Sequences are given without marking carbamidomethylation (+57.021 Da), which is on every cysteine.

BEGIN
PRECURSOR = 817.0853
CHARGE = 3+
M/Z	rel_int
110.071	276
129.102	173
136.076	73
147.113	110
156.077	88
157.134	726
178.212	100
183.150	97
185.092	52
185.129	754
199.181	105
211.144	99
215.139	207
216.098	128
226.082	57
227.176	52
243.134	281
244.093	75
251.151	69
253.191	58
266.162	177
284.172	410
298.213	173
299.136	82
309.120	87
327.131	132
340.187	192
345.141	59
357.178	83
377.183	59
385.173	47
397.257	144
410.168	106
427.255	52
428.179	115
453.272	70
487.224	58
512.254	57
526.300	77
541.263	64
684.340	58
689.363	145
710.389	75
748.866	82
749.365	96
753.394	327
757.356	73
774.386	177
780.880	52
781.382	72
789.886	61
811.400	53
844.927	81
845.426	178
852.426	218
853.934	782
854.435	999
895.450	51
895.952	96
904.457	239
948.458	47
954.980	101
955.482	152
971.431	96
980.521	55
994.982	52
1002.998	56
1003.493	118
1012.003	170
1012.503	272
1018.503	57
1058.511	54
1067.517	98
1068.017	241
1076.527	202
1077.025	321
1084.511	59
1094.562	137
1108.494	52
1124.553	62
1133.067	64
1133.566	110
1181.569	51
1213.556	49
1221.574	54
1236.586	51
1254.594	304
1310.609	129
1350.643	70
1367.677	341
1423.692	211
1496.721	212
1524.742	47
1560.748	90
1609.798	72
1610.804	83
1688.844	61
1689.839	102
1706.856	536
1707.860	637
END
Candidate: ALIENTTPLELCNKYYEIHK - 0.99
Modifications: only the fixed ones | Calculated mass: 2448.2359 Da | Precursor error: -0.7 ppm | Precursor neutral mass: 2448.234 Da | Order taken from the database: A1-L2
Fragment matches: y13(2+) 13C = 854.435 | y13(2+) = 853.934 | b2 = 185.129 | a2 = 157.134 | y13 13C = 1707.860 | y13 = 1706.856 | y2 = 284.172 | y10 = 1367.677 | y17(2+) 13C = 1077.025 | y9 = 1254.594 | internal IE = 243.134 | H immonium = 110.071 | y16(2+) 13C = 1012.503 | y17-NH3(2+) = 1068.017 | y14(2+) = 904.457 | y6 = 852.426 | y11 = 1496.721 | internal IE-CO = 215.139 | y17(2+) = 1076.527 | internal PLE = 340.187 | y13-NH3(2+) = 845.426 | y2-H2O = 266.162 | y1-H2O = 129.102 | b3 = 298.213 | y16(2+) = 1012.003 | y15(2+) 13C = 955.482 | y5 = 689.363 | y3 = 397.257 | y8 = 1094.562 | internal YY = 327.131 | internal NT = 216.098 | y16-NH3(2+) = 1003.493 | y1 = 147.113 | y18(2+) 13C = 1133.566 | internal LI-CO = 199.181 | y13-NH3 = 1689.839 | y15(2+) = 954.980 | internal PL = 211.144 | y17-H2O(2+) = 1067.517 | internal PL-CO = 183.150 | y14-NH3(2+) = 895.952 | y11(2+) 13C = 749.365 | internal IEN = 357.178 | y12 13C = 1610.804 | internal YY-CO = 299.136 | y11(2+) = 748.866 | y13-H2O(2+) = 844.927 | y4 = 526.300 | internal EN = 244.093 | Y immonium = 136.076 | y12 = 1609.798 | internal PLEL = 453.272 | y10-NH3 = 1350.643 | internal IH = 251.151 | y18(2+) = 1133.067 | y18-NH3(2+) = 1124.553 | y13-H2O = 1688.844 | internal ENT = 345.141 | y10(2+) = 684.340 | internal EN-H2O = 226.082 | y16-H2O(2+) = 1002.998 | y7 = 980.521 | internal LI = 227.176 | b4 = 427.255 | y14-H2O(2+) = 895.450 | y9-H2O = 1236.586

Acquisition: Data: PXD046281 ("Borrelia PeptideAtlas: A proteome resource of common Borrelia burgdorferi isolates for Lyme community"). organism=Borreliella burgdorferi. Sample conditions: run type: fraction series; strain: B31-5A4; extract: total proteome, high pH reversed-phase fractionation; fraction: fraction 7.